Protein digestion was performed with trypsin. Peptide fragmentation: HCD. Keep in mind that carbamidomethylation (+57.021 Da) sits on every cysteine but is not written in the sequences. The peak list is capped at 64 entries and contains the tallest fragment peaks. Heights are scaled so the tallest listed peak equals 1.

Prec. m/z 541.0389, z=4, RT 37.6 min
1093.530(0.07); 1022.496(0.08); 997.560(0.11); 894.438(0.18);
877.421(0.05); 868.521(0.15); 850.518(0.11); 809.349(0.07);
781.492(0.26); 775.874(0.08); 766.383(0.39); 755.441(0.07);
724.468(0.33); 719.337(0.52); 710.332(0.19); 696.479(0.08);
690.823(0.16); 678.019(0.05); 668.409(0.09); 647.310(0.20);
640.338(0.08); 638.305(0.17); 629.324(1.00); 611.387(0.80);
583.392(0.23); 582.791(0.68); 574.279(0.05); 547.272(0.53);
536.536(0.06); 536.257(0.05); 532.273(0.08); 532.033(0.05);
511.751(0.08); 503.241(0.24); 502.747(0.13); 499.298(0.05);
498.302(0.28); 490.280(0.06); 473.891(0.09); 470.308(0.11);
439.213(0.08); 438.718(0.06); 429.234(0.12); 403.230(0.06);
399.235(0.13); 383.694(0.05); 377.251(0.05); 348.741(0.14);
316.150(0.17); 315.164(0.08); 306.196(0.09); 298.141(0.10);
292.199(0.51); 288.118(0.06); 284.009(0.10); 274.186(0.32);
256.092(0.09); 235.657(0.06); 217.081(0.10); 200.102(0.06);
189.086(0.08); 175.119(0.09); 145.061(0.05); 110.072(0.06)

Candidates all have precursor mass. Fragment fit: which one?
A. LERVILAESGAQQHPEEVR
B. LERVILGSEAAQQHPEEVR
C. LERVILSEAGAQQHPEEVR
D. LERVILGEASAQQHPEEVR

Answer: B (LERVILGSEAAQQHPEEVR). Matched b and y ions stand at 21 for A, 27 for B, 21 for C and 23 for D.

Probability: 0.99
Matched peaks: 175.119 [y1 +R], 274.186 [y2 +V], 403.230 [y3 +E], 532.273 [y4 +E], 629.324 [y5 +P], 315.164 [y5(2+)], 766.383 [y6 +H], 383.694 [y6(2+)], 894.438 [y7 +Q], 1022.496 [y8 +Q], 511.751 [y8(2+)], 1093.530 [y9 +A], 547.272 [y9(2+)], 582.791 [y10(2+) +A], 647.310 [y11(2+) +E], 690.823 [y12(2+) +S], 719.337 [y13(2+) +G], 775.874 [y14(2+) +L], 640.338 [y17(3+) +RVI], 399.235 [b3 +LER], 498.302 [b4 +V], 611.387 [b5 +I], 306.196 [b5(2+)], 724.468 [b6 +L], 781.492 [b7 +G], 868.521 [b8 +S], 997.560 [b9 +E], 877.421 [y7-NH3], 438.718 [y7-H2O(2+)], 439.213 [y7-NH3(2+)], 502.747 [y8-H2O(2+)], 503.241 [y8-NH3(2+)], 574.279 [y10-NH3(2+)], 638.305 [y11-H2O(2+)], 710.332 [y13-H2O(2+)], 850.518 [b8-H2O], 490.280 [b9-H2O(2+)], 470.308 [a4], 583.392 [a5], 536.536 [prec-H2O(4+)], 145.061 [internal GS], 189.086 [internal SE-CO], 200.102 [internal AQ], 217.081 [internal SE], 288.118 [internal SEA], 110.072 [imm H]